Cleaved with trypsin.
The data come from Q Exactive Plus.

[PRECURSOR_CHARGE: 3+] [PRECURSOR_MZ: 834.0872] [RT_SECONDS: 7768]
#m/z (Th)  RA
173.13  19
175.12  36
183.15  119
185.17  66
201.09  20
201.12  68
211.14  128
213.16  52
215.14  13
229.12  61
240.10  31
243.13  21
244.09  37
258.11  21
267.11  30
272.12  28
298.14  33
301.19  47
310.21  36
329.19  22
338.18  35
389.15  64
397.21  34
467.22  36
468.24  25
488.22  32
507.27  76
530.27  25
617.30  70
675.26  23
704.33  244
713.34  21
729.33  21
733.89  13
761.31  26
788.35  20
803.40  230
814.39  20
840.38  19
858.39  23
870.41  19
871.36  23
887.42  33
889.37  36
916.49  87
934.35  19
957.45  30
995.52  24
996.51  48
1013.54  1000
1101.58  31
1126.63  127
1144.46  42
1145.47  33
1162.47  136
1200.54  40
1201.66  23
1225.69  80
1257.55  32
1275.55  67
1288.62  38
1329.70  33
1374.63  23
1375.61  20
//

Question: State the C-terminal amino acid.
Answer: It is arginine (R).

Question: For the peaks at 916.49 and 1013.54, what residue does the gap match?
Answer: Taking the difference yields 97.05, in agreement with proline (P), residue mass 97.05.

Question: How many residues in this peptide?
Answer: Its length is 25 residues.

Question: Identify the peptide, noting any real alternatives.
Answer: VEC[Carbamidomethyl]VGSEGASEGIVLPLVSSNSGPR
Confidence: 99%
Lower-ranked matches: n/a

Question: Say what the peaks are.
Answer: y1 175.12, int(LP-CO) 183.15, int(IV-CO) 185.17, a2 201.12, int(LP) 211.14, int(IV) 213.16, b2 229.12, int(EGA-H2O) 240.10, int(EGA) 258.11, int(VLP) 310.21, b3 389.15, b4 488.22, y10^2 507.27, y5 530.27, y6 617.30, y7 704.33, b7 761.31, y8 803.40, b9-H2O 871.36, b9 889.37, y9 916.49, y10-H2O 995.52, y10-NH3 996.51, y10 1013.54, y11 1126.63, b12-H2O 1144.46, b12 1162.47, y12 1225.69, b13-H2O 1257.55, b13 1275.55, b14 1374.63

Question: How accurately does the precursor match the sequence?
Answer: Calculation gives m/z 834.0831, hence an error of +4.9 ppm.

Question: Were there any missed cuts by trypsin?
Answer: None present.

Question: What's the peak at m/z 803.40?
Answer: m/z 803.40: y8, the last 8 residues (VSSNSGPR), charge 1+.

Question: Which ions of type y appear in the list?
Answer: y1, y5, y6, y7, y8, y9, y10, y11 and y12.